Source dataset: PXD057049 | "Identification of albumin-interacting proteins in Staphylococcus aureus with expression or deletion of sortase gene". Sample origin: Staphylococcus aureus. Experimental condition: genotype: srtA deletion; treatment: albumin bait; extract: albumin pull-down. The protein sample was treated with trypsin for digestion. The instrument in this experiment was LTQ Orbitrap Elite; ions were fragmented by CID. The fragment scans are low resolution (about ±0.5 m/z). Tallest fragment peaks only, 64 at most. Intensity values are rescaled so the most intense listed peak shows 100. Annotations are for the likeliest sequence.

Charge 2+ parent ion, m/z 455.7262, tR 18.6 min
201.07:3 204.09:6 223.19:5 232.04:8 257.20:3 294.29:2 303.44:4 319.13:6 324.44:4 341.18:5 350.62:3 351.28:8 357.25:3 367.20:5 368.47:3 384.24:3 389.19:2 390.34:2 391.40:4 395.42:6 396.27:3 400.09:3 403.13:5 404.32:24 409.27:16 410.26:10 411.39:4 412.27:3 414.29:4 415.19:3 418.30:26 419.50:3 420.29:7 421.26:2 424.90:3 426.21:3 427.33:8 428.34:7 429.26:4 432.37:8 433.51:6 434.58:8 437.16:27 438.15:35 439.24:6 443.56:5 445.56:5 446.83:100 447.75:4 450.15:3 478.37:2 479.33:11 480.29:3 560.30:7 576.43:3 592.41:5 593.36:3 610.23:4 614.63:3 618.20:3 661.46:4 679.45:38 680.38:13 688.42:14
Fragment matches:
* 446.83 = p-H2O²⁺
* 679.45 = y6
* 418.30 = b7²⁺
* 688.42 = b6
* 680.38 = y6 13C
* 479.33 = y4
* 432.37 = b4
* 232.04 = b2
* 351.28 = y3
* 560.30 = b5
* 319.13 = b3
* 223.19 = y2
* 592.41 = y5
* 661.46 = y6-H2O
* 414.29 = b4-H2O
* 480.29 = y4 13C
First choice: C(cam)ASIQKFG
ID confidence: 50%
Close rivals: C(cam)ASLQKFG, probability 50%
The I/L forms fit the peaks equally well.
Observed mass: 909.438 Da